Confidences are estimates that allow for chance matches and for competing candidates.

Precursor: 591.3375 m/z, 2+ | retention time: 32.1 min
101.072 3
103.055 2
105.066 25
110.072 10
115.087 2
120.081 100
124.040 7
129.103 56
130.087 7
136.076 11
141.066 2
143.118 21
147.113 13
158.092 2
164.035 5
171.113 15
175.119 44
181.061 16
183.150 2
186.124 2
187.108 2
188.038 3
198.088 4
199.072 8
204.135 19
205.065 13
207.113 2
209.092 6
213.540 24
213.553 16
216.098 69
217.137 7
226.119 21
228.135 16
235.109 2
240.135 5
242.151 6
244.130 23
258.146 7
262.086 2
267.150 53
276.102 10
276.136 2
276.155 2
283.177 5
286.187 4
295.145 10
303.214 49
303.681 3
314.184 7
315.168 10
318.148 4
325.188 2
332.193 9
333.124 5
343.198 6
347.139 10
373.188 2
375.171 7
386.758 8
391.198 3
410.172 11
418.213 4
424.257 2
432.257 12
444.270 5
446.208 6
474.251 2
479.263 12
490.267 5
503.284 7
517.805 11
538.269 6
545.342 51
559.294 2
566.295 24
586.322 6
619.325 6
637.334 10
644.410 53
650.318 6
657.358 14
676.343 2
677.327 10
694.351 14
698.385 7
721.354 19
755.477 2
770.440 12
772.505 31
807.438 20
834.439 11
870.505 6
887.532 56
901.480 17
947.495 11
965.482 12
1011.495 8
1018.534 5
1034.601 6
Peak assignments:
120.08 → Imm-F
158.09 → y1-NH3
175.12 → y1
240.14 → internal-EK-H2O
244.13 → internal-DK
258.15 → internal-EK
267.15 → a2
286.19 → y2-NH3
295.15 → b2
303.21 → y2
343.20 → internal-DKV
386.76 → y6 2+
391.20 → internal-FDK
410.17 → b3
432.26 → y3
444.27 → y7 2+
490.27 → internal-FDKV
517.81 → y8 2+
538.27 → b4
545.34 → y4
619.33 → b5-H2O
637.33 → b5
644.41 → y5
755.48 → y6-NH3
772.51 → y6
870.51 → y7-NH3
887.53 → y7
1034.60 → y8
Candidate peptides:
- FFDKVIEKR | 0.99
PTMs: none
Explained intensity: 44%
Backbone bonds with an ion: 8 of 8
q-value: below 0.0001
Neutral mass: 1180.660 Da
Likely interfering peptide: SQMLAM(+15.99)NIEK, charge 2, m/z 590.79; its peaks: y1 147.11, b2 216.10, y2 276.16, b3 347.14, y4 503.28, y5 650.32, y6 721.35, y7 834.44, y8 965.48

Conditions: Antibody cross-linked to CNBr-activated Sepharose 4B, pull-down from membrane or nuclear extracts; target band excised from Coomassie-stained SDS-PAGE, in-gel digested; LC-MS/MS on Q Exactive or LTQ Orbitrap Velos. Experimental condition: material: SDS-PAGE gel band of immunoprecipitate; treatment: immunoprecipitation with monoclonal antibody; extract: antibody pull-down, in-gel digest. Protein digestion was performed with trypsin. MS/MS fragmentation: HCD.